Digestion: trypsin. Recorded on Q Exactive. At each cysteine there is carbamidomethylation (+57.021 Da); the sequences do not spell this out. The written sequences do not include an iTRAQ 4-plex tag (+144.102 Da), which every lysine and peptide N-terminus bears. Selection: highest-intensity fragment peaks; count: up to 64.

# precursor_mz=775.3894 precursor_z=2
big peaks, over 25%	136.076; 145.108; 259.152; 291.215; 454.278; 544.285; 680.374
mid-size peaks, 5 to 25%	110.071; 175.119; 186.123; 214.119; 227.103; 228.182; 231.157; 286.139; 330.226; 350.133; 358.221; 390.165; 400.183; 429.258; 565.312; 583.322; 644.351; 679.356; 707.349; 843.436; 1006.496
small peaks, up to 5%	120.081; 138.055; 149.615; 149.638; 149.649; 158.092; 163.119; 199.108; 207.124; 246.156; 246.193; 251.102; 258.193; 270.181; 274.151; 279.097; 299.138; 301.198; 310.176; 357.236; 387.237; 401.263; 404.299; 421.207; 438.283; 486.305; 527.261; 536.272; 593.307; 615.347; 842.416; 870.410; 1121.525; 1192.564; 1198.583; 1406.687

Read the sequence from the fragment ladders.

For the precursor at m/z 775.3894 in charge state 2+, the neutral mass is 1548.764 Da.

y ladder, starting at 19.018 for water plus a proton, read from the C-terminus:
y1 291.215: +272.197 = K(+144.10)
y2 454.278: +163.063 = Y
y3 583.322: +129.044 = E
y4 680.374: +97.052 = P
y5 843.436: +163.062 = Y
y6 1006.496: +163.060 = Y
y7 1121.525: +115.029 = D
y8 1192.564: +71.039 = A
Delta mass, final y ion to intact peptide (MH+): 357.21 = possibly G + R, or N + V, after taking off the terminal +144.10

b series | from N-terminus | start H+ (1.007):
b1 259.152: +258.145 = N with the terminal +144.10
b2 358.221: +99.069 = V
b3 429.258: +71.037 = A
b4 544.285: +115.027 = D
b5 707.349: +163.064 = Y
b6 870.410: +163.061 = Y

Match: NVADYYPEYK, calculated mass 1548.770 Da.

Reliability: firm, 99%
Peaks accounted for: immonium Y 136.076, whole tag 145.108, internal-PE-CO 199.108, internal-PE 227.103, a1 231.157, internal-DY-CO 251.102, b1 259.152, internal-DY 279.097, internal-VAD 286.139, y1 291.215, a2 330.226, internal-ADY 350.133, b2 358.221, internal-YPE 390.165, a3 401.263, b3 429.258, y2 454.278, b4-NH3 527.261, b4 544.285, y3-H2O 565.312, y3 583.322, a5 679.356, y4 680.374, b5 707.349, a6 842.416, y5 843.436, b6 870.410, y6 1006.496, y7 1121.525, y8 1192.564